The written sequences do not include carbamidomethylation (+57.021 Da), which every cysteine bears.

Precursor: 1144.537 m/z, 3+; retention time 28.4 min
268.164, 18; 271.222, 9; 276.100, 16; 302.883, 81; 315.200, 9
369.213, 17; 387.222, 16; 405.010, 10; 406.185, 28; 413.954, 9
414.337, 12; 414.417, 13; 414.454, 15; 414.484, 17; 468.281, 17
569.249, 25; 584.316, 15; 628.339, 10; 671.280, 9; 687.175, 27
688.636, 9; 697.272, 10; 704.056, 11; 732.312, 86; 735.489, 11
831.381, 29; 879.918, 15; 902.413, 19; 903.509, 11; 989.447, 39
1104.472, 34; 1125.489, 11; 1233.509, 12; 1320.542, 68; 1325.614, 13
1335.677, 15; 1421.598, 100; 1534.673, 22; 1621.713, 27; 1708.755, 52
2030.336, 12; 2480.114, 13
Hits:
#1 ATLTVDKPSSTAYM[Oxidation]QLSSLTSEDSAVYYCAR, probability 0.99
Modified residues: oxidation on M14
Molecular formula: C146H231N37O54S2
Calculated mass: 3430.5909 Da
Backbone bonds with an ion: 15 of 30
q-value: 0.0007
Observed mass: 3430.589 Da
Assigned peaks:
1421.598 y12
732.312 y5
1320.542 y11
1708.755 y15
989.447 y8
1104.472 y9
831.381 y6
406.185 y3
1621.713 y14
569.249 y4
1534.673 y13
902.413 y7
268.164 b3-H2O
468.281 b5-H2O
369.213 b4-H2O
276.100 M[Oxidation]Q internal
387.222 b4
1335.677 b13
1233.509 y10

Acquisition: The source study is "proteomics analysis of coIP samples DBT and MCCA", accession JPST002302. This sample is of Mus musculus origin. Sample conditions: genotype: wild type; treatment: IgG control pull-down. Proteins were subjected to digestion with trypsin. Spectra were acquired by HCD fragmentation; the instrument was Q Exactive.